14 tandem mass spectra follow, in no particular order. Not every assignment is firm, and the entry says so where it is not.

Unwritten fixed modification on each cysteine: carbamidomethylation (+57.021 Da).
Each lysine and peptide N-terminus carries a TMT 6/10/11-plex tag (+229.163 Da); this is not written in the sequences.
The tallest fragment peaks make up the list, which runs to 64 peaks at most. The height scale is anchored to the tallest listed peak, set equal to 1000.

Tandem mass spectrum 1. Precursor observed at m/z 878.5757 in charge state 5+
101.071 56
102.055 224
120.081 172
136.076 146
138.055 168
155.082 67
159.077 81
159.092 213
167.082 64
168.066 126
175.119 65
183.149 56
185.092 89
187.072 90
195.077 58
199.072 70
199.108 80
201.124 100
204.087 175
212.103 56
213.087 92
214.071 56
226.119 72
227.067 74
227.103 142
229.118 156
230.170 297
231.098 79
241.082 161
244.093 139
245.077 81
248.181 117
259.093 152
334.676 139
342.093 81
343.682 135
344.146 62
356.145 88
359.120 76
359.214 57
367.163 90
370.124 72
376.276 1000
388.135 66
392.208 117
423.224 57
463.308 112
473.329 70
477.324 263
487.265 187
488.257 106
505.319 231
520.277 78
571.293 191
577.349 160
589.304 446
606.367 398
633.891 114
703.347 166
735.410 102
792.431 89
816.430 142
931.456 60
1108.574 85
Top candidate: none found

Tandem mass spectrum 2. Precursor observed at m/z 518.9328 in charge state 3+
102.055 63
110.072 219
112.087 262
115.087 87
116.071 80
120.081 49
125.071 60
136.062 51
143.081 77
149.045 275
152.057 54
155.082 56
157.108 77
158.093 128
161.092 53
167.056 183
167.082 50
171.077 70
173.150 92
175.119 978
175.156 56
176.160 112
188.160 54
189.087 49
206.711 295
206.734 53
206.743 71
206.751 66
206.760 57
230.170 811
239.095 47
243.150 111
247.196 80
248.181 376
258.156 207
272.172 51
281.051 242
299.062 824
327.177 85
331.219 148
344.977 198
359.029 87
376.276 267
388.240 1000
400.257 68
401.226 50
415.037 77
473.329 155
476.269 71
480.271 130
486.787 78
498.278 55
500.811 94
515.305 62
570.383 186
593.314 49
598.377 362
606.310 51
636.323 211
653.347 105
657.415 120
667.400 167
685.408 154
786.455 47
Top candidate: TGPLSTSS(ph)PSRR
P(correct): 0.75
Other contenders: TGPLSTS(ph)SPSRR [0.20]
Peak labels, taking the likeliest candidate: y1 175.119, y4 515.305, y4^2 258.156, b1 331.219, b2 388.240, b4 598.377, b5 685.408, b6 786.455, y1-H2O 157.108, y1-NH3 158.093, y3-NH3 401.226, y4-NH3 498.278, b5-H2O 667.400, a4 570.383, a5 657.415, immonium R-NH3 112.087, intact tag 230.170

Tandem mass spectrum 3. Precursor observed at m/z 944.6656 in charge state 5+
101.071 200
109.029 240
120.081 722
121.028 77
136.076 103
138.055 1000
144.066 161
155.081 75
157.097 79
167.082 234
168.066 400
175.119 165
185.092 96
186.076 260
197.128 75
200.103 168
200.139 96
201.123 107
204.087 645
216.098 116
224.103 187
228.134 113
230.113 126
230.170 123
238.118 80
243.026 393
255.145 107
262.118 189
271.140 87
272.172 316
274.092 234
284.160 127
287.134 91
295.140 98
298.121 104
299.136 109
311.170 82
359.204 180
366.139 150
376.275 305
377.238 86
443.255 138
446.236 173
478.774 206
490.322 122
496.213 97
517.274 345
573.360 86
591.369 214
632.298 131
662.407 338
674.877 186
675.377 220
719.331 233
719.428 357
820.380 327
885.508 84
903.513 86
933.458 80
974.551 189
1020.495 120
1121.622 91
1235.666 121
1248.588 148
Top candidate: none found

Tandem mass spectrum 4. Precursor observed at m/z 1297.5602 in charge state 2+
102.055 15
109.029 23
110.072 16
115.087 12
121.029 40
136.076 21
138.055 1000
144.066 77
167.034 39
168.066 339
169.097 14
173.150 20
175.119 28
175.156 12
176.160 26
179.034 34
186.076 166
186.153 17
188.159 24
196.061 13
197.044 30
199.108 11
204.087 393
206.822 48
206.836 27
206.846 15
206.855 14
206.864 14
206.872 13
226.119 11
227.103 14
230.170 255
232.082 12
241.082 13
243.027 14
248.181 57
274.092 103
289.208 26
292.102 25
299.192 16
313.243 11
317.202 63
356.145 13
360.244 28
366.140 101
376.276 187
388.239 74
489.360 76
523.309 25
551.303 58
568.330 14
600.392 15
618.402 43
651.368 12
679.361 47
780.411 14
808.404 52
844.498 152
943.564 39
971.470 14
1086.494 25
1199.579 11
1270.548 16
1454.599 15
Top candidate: SAYQEYDS(ph)DS(ph)DVPEELK selected as M+1
P(correct): 0.99
Other contenders: none found
Elemental formula: C100[13C]8H165N21[15N]2O46P2 | Calculated monoisotopic mass: 2592.0963 Da
Peak labels: y1 376.276, y2 489.360, y3 618.402, y5 844.498, y6 943.564, b1 317.202, b2 388.239, b3 551.303, b4 679.361, b5 808.404, b6 971.470, b7 1086.494, y3-H2O 600.392, b9-H3PO4 1270.548, a1 289.208, a2 360.244, a3 523.309, a4 651.368, a5 780.411, int PEE 356.145, immonium E 102.055, immonium Y 136.076, intact tag 230.170

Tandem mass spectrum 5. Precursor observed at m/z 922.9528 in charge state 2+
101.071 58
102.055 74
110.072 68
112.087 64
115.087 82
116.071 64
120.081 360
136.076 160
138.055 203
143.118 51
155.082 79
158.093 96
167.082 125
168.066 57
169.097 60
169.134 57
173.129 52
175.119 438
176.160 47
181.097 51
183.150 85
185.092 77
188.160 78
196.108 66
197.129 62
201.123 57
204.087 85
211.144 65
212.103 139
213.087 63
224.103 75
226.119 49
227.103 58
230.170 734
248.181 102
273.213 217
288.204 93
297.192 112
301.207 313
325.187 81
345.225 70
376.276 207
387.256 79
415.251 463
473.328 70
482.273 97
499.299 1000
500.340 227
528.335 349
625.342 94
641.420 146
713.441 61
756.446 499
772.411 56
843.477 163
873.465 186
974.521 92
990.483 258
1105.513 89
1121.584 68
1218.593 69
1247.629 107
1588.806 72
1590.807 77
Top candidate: ANLLDSMFGS(ph)PGGLR selected as M+1
P(correct): 0.99
Other contenders: none found
Elemental formula: C74[13C]4H128N20[15N]O26PS | Calculated monoisotopic mass: 1842.8902 Da
Peak labels: y1 175.119, y2 288.204, y3 345.225, y5 499.299, b1 301.207, b2 415.251, b3 528.335, b4 641.420, b5 756.446, b6 843.477, b7 974.521, b8 1121.584, y1-NH3 158.093, y5-NH3 482.273, y7-H3PO4 625.342, y8-H3PO4 772.411, y10-H3PO4 990.483, y11-H3PO4 1105.513, y12-H3PO4 1218.593, b10-H3PO4 1247.629, a1 273.213, a2 387.256, a3 500.340, p-H3PO4^2 873.465, int PG 155.082, int PGG 212.103, int PGGL 325.187, immonium R-NH3 112.087, immonium F 120.081, intact tag 230.170

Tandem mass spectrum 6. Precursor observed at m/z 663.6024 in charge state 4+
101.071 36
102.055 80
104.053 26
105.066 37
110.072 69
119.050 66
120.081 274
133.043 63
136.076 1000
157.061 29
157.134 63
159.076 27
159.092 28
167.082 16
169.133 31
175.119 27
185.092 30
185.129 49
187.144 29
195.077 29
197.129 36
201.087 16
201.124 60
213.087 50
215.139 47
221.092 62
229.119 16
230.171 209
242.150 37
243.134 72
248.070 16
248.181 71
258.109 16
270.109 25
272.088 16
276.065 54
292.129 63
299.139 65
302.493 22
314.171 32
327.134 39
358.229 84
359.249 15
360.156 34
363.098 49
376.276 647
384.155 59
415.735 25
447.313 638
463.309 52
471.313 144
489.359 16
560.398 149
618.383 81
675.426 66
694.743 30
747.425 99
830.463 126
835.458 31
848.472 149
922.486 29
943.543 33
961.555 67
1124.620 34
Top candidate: QIFETIYYGALEASCDLAK selected as M+1
P(correct): 0.99
Other contenders: none found
Elemental formula: C115[13C]8H190N24[15N]2O36S | Calculated monoisotopic mass: 2649.3766 Da
Peak labels: y1 376.276, y2 447.313, y3 560.398, y4 675.426, y5 835.458, y6 922.486, b1 358.229, b2 471.313, b3 618.383, b4 747.425, b5 848.472, b6 961.555, b7 1124.620, y1-NH3 359.249, b5-H2O 830.463, b6-H2O 943.543, int AL-CO 157.134, int AS 159.076, int AL 185.129, int TI-CO 187.144, int TI-H2O 197.129, int EA 201.087, int DL-CO 201.124, int TI 215.139, int YG 221.092, int DL 229.119, int GAL 242.150, int LE 243.134, int SC 248.070, int CD 276.065, int YGA 292.129, int YY-CO 299.139, int ALE 314.171, int YY 327.134, int SCD 363.098, int YYG 384.155, immonium Q 101.071, immonium E 102.055, immonium F 120.081, immonium C(cam) 133.043, immonium Y 136.076, intact tag 230.171

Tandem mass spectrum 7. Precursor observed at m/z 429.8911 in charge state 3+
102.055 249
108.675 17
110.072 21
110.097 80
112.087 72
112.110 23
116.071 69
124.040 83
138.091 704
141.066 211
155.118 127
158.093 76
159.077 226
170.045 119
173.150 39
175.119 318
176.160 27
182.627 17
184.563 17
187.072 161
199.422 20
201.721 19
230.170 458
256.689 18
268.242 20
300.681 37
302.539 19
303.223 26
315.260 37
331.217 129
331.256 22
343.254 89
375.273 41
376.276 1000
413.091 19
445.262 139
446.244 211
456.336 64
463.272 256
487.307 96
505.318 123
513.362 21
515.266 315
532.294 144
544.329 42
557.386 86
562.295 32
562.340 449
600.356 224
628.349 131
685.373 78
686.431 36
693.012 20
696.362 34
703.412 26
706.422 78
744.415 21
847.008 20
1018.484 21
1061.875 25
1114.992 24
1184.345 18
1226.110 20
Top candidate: TDS(ph)IGEK
P(correct): 0.99
Other contenders: none found
Elemental formula: C46[13C]8H93N10[15N]2O21P | Calculated monoisotopic mass: 1286.6525 Da
Peak labels: y1 376.276, y2 505.318, y3 562.340, b1 331.217, b2 446.244, y2-H2O 487.307, y3-H2O 544.329, b3-H3PO4 515.266, b4-H3PO4 628.349, b5-H3PO4 685.373, a1 303.223, immonium E 102.055, intact tag 230.170

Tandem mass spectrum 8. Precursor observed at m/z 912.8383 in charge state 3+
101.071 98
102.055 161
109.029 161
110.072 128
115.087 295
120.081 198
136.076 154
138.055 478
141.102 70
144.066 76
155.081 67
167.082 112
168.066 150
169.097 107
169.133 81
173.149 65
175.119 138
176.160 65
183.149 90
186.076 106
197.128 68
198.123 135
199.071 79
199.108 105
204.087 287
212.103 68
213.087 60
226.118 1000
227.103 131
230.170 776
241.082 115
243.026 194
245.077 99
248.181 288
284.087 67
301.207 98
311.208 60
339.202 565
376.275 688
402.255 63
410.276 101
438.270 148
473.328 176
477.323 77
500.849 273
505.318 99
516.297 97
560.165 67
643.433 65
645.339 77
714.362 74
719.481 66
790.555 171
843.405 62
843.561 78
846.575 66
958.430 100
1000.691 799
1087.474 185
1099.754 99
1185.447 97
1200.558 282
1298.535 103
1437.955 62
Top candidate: ATNES(ph)EDEIPQLVPIGKK selected as M+1
P(correct): 0.90
Other contenders: none found
Elemental formula: C109[13C]12H203N25[15N]3O40P | Calculated monoisotopic mass: 2734.4763 Da
Peak labels: y1 376.275, y3 790.555, y5 1000.691, y5^2 500.849, y6 1099.754, y9 1437.955, y9^2 719.481, b1 301.207, b2 402.255, b3 516.297, b4 645.339, b8 1185.447, b9 1298.535, b5-H3PO4 714.362, b6-H3PO4 843.405, b7-H3PO4 958.430, b8-H3PO4 1087.474, b9-H3PO4 1200.558, int IPQ 339.202, int PQLV 438.270, immonium Q 101.071, immonium E 102.055, intact tag 230.170

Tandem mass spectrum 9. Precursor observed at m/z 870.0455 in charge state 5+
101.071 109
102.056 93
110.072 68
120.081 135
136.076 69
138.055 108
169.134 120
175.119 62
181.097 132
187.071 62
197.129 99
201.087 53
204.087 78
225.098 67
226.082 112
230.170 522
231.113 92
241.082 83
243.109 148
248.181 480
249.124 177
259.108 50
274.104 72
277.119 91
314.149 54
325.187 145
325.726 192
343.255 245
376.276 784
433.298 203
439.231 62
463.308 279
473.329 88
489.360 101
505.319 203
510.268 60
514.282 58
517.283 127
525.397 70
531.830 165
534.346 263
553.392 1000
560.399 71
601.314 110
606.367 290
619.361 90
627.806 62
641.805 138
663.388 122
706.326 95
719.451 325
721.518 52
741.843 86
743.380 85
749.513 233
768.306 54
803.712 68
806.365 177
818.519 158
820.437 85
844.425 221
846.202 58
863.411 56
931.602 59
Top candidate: unidentified

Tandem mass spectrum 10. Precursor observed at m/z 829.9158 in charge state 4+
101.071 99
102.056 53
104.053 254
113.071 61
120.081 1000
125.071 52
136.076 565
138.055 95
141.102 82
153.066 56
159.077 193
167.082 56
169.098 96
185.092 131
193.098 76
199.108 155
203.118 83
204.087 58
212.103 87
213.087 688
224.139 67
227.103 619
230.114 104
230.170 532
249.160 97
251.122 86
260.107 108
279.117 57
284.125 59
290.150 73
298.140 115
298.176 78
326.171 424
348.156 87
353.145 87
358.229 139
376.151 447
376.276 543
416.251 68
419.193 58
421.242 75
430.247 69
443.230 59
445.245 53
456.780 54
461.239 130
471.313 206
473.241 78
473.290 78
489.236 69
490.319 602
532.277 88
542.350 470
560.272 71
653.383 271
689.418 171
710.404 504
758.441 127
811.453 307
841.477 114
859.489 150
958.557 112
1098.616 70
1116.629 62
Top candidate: not identified

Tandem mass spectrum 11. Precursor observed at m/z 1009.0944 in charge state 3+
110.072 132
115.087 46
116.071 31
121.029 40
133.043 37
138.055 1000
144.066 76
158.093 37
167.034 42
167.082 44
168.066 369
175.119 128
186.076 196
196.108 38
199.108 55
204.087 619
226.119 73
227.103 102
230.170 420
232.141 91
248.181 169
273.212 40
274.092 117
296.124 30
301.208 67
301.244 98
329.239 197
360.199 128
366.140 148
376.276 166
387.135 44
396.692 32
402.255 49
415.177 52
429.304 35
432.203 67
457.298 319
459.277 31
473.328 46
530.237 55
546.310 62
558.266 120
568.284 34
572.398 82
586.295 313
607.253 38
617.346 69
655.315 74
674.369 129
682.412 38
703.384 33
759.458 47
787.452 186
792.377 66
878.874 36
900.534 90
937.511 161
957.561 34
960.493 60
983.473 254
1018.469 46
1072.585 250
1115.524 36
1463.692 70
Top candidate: ATGSAGLLGDPECEGS(ph)PPEHS(ph)PEQGR selected as M+1
P(correct): 0.99
Other contenders: none found
Elemental formula: C115[13C]4H189N34[15N]O51P2S | Calculated monoisotopic mass: 3023.2572 Da
Peak labels: y1 175.119, y2 232.141, y3 360.199, y5 586.295, y10^2 607.253, b1 301.208, b2 402.255, b3 459.277, b4 546.310, b5 617.346, b6 674.369, b7 787.452, b8 900.534, b9 957.561, b10 1072.585, y1-NH3 158.093, y5-H2O 568.284, y6-H3PO4 655.315, y7-H3PO4 792.377, y7-H3PO4^2 396.692, y9-H3PO4 1018.469, y10-H3PO4 1115.524, y10-H3PO4^2 558.266, a1 273.212, a7 759.458, int PEC 387.135, immonium H 110.072, immonium C(cam) 133.043, intact tag 230.170

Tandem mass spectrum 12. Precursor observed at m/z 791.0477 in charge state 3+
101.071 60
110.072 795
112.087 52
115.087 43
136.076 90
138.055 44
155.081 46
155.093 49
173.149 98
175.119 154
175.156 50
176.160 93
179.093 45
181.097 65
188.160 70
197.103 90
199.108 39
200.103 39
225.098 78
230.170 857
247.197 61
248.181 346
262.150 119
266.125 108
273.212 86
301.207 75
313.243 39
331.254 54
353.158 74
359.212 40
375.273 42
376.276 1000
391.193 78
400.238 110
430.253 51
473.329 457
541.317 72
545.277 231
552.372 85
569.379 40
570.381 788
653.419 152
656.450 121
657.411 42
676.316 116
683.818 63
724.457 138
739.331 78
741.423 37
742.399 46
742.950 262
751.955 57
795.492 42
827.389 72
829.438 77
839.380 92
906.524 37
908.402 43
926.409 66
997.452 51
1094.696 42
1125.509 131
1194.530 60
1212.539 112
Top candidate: AEDMYSAQSHQAAT(ph)PPK selected as M+1
P(correct): 0.99
Other contenders: none found
Elemental formula: C93[13C]8H159N24[15N]2O35PS | Calculated monoisotopic mass: 2369.1129 Da
Peak labels: y1 376.276, y2 473.329, y3 570.381, b1 301.207, b2 430.253, b3 545.277, b4 676.316, b5 839.380, b6 926.409, b7 997.452, b8 1125.509, b9 1212.539, b11^2 739.331, y3-H2O 552.372, y4-H3PO4 653.419, y5-H3PO4 724.457, y6-H3PO4 795.492, b6-H2O 908.402, b9-H2O 1194.530, a1 273.212, int SH-CO 197.103, int AQ 200.103, int SH 225.098, int HQ 266.125, int QSH 353.158, immonium Q 101.071, immonium H 110.072, immonium Y 136.076, intact tag 230.170

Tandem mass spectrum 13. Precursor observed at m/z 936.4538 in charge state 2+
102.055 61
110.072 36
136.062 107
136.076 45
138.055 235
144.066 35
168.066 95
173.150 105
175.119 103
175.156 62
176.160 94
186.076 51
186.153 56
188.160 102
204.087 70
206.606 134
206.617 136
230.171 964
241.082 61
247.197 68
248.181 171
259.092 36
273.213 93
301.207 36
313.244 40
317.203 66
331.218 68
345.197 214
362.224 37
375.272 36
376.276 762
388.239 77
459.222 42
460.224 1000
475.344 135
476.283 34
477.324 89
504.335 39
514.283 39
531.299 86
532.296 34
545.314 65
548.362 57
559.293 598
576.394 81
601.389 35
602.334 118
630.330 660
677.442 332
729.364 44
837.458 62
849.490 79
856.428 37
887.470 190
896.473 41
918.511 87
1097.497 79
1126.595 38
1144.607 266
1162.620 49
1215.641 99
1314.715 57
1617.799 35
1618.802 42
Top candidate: DDVAPES(ph)GDTTVK
P(correct): 0.99
Other contenders: none found
Elemental formula: C70[13C]8H129N16[15N]2O32P | Calculated monoisotopic mass: 1870.8967 Da
Peak labels: y1 376.276, y2 475.344, y3 576.394, y4 677.442, y6 849.490, b1 345.197, b2 460.224, b3 559.293, b4 630.330, b6 856.428, y7-H3PO4 918.511, y9-H3PO4 1144.607, y10-H3PO4 1215.641, y11-H3PO4 1314.715, b9-H3PO4 1097.497, a1 317.203, a3 531.299, a4 602.334, p-H3PO4^2 887.470, immonium E 102.055, intact tag 230.171, a3 isotope 532.296

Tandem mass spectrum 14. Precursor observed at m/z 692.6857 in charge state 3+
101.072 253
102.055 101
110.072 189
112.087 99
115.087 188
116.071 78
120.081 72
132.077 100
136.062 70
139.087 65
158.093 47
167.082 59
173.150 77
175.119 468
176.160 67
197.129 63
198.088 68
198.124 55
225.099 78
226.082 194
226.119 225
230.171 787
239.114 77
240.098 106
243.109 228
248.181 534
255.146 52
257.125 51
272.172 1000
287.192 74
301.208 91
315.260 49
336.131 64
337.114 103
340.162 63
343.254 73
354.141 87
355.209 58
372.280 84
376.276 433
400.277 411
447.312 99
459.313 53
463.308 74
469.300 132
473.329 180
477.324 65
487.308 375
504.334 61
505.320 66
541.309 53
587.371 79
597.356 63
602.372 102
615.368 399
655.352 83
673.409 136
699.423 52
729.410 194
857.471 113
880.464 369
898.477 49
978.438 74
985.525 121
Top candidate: GLSQNQQIPQNSVT(ph)PR
P(correct): 0.90
Other contenders: GLSQNQQIPQNS(ph)VTPR [0.05]
Elemental formula: C81[13C]4H144N26[15N]O31P | Calculated monoisotopic mass: 2075.0364 Da
Peak labels, taking the likeliest candidate: y1 175.119, y2 272.172, y8 978.438, b1 287.192, b2 400.277, b3 487.308, b4 615.368, b5 729.410, b6 857.471, b7 985.525, y1-NH3 158.093, y2-NH3 255.146, y3-H3PO4 355.209, y5-H3PO4 541.309, y6-H3PO4 655.352, y8-H3PO4 880.464, b3-H2O 469.300, b4-H2O 597.356, a2 372.280, a3 459.313, a4 587.371, int PQ-CO 198.124, int PQ 226.119, int QN 243.109, int QQ 257.125, int PQN 340.162, immonium Q 101.072, immonium R-NH3 112.087, intact tag 230.171

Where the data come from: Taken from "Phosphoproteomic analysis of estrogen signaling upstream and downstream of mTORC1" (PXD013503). The analysed material came from Homo sapiens. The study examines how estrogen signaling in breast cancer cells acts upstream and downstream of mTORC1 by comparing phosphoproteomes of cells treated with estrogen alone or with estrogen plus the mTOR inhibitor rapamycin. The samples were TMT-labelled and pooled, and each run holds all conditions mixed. The instrument in this experiment was Q Exactive.